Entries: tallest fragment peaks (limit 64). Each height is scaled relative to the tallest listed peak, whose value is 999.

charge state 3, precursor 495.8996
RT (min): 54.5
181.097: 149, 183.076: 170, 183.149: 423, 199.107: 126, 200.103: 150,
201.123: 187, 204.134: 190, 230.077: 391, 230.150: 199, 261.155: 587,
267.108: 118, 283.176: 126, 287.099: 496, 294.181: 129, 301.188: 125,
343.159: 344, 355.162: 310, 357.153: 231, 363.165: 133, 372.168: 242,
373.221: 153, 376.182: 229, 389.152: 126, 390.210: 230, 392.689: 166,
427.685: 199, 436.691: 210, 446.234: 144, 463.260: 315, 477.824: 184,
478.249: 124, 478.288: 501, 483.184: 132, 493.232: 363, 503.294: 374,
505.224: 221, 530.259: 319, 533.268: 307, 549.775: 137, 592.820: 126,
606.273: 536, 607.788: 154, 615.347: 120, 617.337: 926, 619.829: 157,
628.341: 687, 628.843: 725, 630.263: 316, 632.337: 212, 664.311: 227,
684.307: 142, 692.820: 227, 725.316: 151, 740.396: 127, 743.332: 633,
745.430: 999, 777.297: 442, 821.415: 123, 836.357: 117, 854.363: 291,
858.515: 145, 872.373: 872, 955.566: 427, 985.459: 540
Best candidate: TGNDLIEHTEDGGK
Reliability: 0.99
Modified residues: none
Formula: C60H96N18O26
Theoretical neutral mass: 1484.6743 Da
Matched intensity: 40%
Bonds covered: 11 of 13
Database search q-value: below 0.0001
Precursor neutral mass: 1484.677 Da
Fragment matches: y2 (204.134), int. DGG (230.077), y3 (261.155), int. GND (287.099), int. NDL (343.159), y7-H2O++ (363.165), y7++ (372.168), y4 (376.182), y8-H2O++ (427.685), y8++ (436.691), int. HTED (483.184), y9++ (493.232), y5 (505.224), y10++ (549.775), y6 (606.273), y12++ (664.311), y13-NH3++ (684.307), y13++ (692.820), y7-H2O (725.316), y7 (743.332), y8-H2O (854.363), y8 (872.373), y9 (985.459)
Another precursor seems to contribute: TKANDPIKNIQSR, charge 3, m/z 495.61; its peaks: b2 (230.150), b3 (301.188), y3 (390.210), y4 (503.294), b5 (530.259), y5 (617.337), b7 (740.396), y6 (745.430), y7 (858.515), y8 (955.566)

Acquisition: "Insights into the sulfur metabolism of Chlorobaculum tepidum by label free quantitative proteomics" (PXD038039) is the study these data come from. Sample from Chlorobaculum tepidum TLS. Peptides were produced with trypsin as the protease. Fragmentation by HCD.